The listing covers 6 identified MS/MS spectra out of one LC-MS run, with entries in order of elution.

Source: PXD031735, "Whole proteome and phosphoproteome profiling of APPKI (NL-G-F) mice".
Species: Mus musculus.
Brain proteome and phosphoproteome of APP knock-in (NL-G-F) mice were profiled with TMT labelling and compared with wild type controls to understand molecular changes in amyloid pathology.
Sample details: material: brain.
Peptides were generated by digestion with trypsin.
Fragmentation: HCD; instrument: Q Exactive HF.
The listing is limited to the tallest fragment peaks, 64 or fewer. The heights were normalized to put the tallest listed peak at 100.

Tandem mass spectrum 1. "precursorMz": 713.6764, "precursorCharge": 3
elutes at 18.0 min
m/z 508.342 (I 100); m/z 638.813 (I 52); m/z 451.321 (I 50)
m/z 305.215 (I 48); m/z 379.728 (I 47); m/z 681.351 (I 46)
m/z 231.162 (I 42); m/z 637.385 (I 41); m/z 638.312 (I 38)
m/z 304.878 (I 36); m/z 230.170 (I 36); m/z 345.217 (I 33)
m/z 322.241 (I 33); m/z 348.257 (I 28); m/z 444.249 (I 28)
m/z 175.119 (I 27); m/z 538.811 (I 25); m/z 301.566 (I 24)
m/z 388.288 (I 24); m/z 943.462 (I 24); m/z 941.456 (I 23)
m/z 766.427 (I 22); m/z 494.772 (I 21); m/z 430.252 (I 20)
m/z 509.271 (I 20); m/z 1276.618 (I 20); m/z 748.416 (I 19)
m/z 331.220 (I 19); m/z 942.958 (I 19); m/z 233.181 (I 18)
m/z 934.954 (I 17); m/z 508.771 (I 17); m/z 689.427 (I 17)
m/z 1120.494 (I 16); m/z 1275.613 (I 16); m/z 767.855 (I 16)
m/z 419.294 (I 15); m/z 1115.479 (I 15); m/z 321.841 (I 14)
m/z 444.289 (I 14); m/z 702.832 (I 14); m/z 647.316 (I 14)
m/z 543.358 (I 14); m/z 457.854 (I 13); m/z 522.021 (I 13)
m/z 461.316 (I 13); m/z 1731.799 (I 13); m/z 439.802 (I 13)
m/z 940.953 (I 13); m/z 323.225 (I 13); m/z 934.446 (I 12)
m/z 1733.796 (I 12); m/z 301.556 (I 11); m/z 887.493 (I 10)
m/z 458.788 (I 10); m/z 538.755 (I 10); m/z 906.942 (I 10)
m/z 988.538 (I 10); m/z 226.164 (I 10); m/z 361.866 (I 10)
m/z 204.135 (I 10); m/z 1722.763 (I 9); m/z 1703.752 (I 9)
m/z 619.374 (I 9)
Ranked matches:
1. [TMTpro]-RVES[Phospho]EESGDEEGK[TMTpro]	confident
Modified residues: a TMTpro tag on the N-terminus, phosphorylation on S4 and a TMTpro tag on K13
Chemical formula: C72[13C]14H142N19[15N]4O37P
Calculated mass: 2138.0026 Da
Order not shown by the fragments: V2-E3, S4-D9
Peak identities:
508.342 y_2
638.813 b_9-H3PO4^2+i
451.321 y_1
305.215 cleaved tag
379.728 b_4-H3PO4^2
231.162 b_1^2
637.385 y_3
638.312 b_9-H3PO4^2
345.217 b_3^2
444.249 b_5-H3PO4^2
766.427 y_4
509.271 b_6-H3PO4^2+i
1276.618 b_9-H3PO4+i
748.416 y_4-H2O
508.771 b_6-H3PO4^2
689.427 b_3
1275.613 b_9-H3PO4
702.832 b_10-H3PO4^2
543.358 b_2-NH3
461.316 b_1
887.493 b_5-H3PO4
226.164 y_1^2
619.374 y_3-H2O

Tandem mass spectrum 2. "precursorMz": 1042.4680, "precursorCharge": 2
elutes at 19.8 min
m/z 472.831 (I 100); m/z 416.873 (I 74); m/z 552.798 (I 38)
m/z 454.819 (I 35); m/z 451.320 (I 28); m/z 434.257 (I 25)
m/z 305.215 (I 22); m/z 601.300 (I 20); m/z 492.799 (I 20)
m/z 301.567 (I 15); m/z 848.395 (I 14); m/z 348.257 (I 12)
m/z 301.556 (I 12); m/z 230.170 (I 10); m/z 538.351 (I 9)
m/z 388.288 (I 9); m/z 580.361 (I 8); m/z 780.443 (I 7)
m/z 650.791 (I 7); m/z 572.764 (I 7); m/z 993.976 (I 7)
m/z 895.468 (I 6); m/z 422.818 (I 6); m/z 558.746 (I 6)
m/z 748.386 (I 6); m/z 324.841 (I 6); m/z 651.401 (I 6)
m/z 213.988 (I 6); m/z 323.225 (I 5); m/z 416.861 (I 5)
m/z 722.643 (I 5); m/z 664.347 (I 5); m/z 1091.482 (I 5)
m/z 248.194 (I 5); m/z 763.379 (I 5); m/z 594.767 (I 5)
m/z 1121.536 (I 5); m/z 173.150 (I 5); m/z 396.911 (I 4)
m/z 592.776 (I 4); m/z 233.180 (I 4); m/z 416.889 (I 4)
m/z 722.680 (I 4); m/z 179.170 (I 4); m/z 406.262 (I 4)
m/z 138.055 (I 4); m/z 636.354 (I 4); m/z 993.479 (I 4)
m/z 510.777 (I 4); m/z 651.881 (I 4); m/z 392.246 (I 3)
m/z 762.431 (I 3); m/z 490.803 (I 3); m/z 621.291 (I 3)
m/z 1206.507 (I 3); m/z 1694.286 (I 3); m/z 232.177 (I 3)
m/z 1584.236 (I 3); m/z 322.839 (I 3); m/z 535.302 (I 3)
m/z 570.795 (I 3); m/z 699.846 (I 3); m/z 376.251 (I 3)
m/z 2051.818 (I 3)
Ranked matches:
1. [TMTpro]-ETES[Phospho]DQDDEAEK[TMTpro]	confident
Modified residues: a TMTpro tag on the N-terminus, phosphorylation on S4 and a TMTpro tag on K12
Chemical formula: C69[13C]14H133N16[15N]4O39P
Calculated mass: 2082.9128 Da
Order not shown by the fragments: S4-D7
Peak identities:
451.320 y_1
434.257 b_1
305.215 cleaved tag
848.395 b_5-H3PO4
580.361 y_2
780.443 y_4
993.976 precursor-H3PO4^2+i
895.468 y_5
651.401 y_3
664.347 b_3
1091.482 b_7-H3PO4
1121.536 y_7-NH3
406.262 a_1
636.354 a_3
993.479 precursor-H3PO4^2
762.431 y_4-H2O
1206.507 b_8-H3PO4
535.302 b_2

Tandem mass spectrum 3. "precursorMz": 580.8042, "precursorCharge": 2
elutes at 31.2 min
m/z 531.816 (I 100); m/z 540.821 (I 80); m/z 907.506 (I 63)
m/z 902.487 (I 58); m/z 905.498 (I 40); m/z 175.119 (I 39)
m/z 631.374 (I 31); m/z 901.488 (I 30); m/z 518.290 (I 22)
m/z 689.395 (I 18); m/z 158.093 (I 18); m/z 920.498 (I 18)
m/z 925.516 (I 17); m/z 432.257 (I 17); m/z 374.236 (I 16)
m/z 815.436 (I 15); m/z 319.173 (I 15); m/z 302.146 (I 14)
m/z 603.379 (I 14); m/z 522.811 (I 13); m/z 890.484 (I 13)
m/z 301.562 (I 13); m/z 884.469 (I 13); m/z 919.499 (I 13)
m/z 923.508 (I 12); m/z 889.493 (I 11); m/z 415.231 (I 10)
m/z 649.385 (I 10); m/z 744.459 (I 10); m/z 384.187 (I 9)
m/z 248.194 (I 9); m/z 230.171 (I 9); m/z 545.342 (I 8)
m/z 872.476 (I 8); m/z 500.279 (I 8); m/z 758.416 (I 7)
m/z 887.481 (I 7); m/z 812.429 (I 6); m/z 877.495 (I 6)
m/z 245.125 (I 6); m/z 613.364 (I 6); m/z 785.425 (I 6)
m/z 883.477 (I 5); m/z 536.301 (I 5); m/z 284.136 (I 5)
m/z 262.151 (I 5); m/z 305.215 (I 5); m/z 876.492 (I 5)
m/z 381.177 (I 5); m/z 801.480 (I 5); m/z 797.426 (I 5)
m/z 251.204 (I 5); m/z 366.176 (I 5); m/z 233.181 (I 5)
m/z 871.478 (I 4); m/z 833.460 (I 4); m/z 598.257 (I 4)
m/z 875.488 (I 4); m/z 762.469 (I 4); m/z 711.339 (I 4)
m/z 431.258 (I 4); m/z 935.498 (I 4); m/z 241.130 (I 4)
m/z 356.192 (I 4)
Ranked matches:
1. [TMTpro]-S[Phospho]GSIIGSR	confident
Modified residues: a TMTpro tag on the N-terminus and phosphorylation on S1
Chemical formula: C39[13C]7H83N12[15N]2O18P
Calculated mass: 1159.5923 Da
Order not shown by the fragments: G2-S3
Peak identities:
531.816 precursor-H3PO4^2
175.119 y_1
631.374 b_4-H3PO4
518.290 b_3-H3PO4
689.395 y_7
158.093 y_1-NH3
432.257 y_4
319.173 y_3
302.146 y_3-NH3
415.231 y_4-NH3
744.459 b_5-H3PO4
545.342 y_5
245.125 y_2-NH3
262.151 y_2
305.215 cleaved tag
801.480 b_6-H3PO4
598.257 b_3-H2O
711.339 b_4-H2O
431.258 b_2-H3PO4

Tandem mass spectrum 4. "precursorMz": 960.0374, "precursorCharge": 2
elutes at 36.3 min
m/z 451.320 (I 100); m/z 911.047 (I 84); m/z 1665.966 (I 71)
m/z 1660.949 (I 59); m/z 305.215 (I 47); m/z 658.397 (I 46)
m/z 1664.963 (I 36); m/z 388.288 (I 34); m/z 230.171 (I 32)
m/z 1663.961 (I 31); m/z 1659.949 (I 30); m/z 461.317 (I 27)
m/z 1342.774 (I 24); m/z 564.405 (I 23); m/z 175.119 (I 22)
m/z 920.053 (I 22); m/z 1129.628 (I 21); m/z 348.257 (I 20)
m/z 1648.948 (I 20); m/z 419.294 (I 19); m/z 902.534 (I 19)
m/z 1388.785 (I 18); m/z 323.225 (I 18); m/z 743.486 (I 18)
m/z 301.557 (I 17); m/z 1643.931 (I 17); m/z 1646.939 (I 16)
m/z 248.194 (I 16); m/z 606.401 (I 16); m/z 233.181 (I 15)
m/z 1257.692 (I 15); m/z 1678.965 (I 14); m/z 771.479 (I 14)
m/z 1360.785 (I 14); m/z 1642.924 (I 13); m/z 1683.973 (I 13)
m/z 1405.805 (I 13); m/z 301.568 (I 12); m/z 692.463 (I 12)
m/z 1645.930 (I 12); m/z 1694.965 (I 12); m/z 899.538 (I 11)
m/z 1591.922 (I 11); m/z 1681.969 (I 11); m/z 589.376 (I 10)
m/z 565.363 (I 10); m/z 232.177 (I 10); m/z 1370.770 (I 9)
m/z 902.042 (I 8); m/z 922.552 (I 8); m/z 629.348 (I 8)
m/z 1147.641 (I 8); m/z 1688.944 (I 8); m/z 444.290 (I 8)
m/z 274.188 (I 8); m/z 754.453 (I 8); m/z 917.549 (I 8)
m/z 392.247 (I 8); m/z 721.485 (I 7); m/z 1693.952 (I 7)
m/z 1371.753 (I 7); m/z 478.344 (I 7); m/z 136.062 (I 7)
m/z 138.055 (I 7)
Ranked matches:
1. [TMTpro]-RQS[Phospho]LQTEQIK[TMTpro]	probable
2. [TMTpro]-RQSLQT[Phospho]EQIK[TMTpro]	unlikely
These differ only in where the modification sits.
Modified residues: a TMTpro tag on the N-terminus, phosphorylation on S3 and a TMTpro tag on K10
Chemical formula: C67[13C]14H142N19[15N]4O27P
Calculated mass: 1918.0534 Da
Order not shown by the fragments: S3-Q5, T6-E7
Peak identities, taking the likeliest candidate:
451.320 y_1
911.047 precursor-H3PO4^2
305.215 cleaved tag
658.397 b_3-H3PO4
461.317 b_1
564.405 y_2
1129.628 b_7-H3PO4
1257.692 b_8-H3PO4
771.479 b_4-H3PO4
1360.785 y_9-H3PO4
692.463 y_3
899.538 b_5-H3PO4
589.376 b_2
1370.770 b_9-H3PO4
922.552 y_5
629.348 b_8-H3PO4^2

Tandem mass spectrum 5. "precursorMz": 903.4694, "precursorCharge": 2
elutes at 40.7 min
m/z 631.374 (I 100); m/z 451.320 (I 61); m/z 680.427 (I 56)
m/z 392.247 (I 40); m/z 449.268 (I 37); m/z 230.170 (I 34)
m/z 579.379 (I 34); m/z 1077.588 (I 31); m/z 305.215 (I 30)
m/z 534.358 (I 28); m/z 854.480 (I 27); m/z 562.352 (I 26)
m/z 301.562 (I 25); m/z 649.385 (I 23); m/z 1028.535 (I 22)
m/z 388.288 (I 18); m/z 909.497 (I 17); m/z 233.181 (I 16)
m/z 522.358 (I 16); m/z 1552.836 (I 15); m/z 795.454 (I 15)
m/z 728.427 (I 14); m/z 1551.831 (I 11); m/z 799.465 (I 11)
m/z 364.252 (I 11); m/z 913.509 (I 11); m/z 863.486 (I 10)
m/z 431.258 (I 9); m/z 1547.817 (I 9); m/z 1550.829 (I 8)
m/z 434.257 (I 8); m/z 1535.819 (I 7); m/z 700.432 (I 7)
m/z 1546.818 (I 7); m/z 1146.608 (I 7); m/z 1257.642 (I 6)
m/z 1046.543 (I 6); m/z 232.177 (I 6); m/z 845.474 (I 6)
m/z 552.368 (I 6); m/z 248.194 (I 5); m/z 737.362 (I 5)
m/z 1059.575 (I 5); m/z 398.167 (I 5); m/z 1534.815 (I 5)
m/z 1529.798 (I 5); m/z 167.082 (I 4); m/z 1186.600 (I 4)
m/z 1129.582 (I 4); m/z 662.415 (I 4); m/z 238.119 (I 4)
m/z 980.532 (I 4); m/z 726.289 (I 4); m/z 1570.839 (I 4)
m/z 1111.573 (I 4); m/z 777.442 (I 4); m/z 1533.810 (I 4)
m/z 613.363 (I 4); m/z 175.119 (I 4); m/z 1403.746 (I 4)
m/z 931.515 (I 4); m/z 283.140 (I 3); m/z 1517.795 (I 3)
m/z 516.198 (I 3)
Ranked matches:
1. [TMTpro]-SGLS[Phospho]PANDTGAK[TMTpro]	confident
Modified residues: a TMTpro tag on the N-terminus, phosphorylation on S4 and a TMTpro tag on K12
Chemical formula: C61[13C]14H127N16[15N]4O28P
Calculated mass: 1804.9217 Da
Order not shown by the fragments: none
Peak identities:
631.374 b_4-H3PO4
451.320 y_1
680.427 y_4
392.247 b_1
449.268 b_2
579.379 y_3
1077.588 y_8
305.215 cleaved tag
534.358 a_3
854.480 precursor-H3PO4^2
562.352 b_3
1028.535 b_8-H3PO4
909.497 y_6
522.358 y_2
795.454 y_5
728.427 b_5-H3PO4
799.465 b_6-H3PO4
364.252 a_1
913.509 b_7-H3PO4
431.258 b_2-H2O
1146.608 y_9-H3PO4
1257.642 b_11-H3PO4
1059.575 y_8-H2O
398.167 internal PAND
1186.600 b_10-H3PO4
1129.582 b_9-H3PO4
662.415 y_4-H2O
980.532 y_7
777.442 y_5-H2O
283.140 internal PAN

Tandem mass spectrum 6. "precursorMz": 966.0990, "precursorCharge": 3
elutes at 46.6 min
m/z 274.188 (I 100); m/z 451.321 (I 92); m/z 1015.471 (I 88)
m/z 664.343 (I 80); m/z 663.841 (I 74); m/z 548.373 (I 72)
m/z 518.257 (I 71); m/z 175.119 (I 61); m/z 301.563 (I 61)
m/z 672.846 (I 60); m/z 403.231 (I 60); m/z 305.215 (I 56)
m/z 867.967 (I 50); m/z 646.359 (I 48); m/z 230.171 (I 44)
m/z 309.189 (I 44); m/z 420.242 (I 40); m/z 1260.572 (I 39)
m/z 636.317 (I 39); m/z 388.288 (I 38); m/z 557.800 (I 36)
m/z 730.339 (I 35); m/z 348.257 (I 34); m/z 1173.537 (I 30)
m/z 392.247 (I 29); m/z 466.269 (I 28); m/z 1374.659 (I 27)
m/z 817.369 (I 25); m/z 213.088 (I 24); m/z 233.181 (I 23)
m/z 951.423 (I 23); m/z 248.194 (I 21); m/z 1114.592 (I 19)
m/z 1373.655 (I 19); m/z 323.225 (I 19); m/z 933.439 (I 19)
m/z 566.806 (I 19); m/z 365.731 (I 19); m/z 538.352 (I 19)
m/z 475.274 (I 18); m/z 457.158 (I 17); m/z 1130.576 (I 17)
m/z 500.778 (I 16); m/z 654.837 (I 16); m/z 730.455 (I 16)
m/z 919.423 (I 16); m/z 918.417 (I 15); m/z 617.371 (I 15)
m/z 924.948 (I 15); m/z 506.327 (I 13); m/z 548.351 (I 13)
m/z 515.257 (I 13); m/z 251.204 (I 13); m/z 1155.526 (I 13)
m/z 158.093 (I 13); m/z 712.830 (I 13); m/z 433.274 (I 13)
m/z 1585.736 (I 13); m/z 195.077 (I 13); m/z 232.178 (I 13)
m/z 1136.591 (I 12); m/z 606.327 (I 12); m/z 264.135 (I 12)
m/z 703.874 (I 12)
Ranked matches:
1. [TMTpro]-DTDAEDGS[Phospho]EADDERPAWNSK[TMTpro]	probable
Modified residues: a TMTpro tag on the N-terminus, phosphorylation on S8 and a TMTpro tag on K20
Chemical formula: C104[13C]14H181N28[15N]4O50P
Calculated mass: 2895.2693 Da
Order not shown by the fragments: T2-D3, A4-D6, G7-D11, E13-N18
Peak identities:
451.321 y_1
305.215 cleaved tag
646.359 y_8^2
420.242 b_1
636.317 b_3
392.247 a_1
951.423 b_6
933.439 precursor-H3PO4^3
538.352 y_2
703.874 y_9^2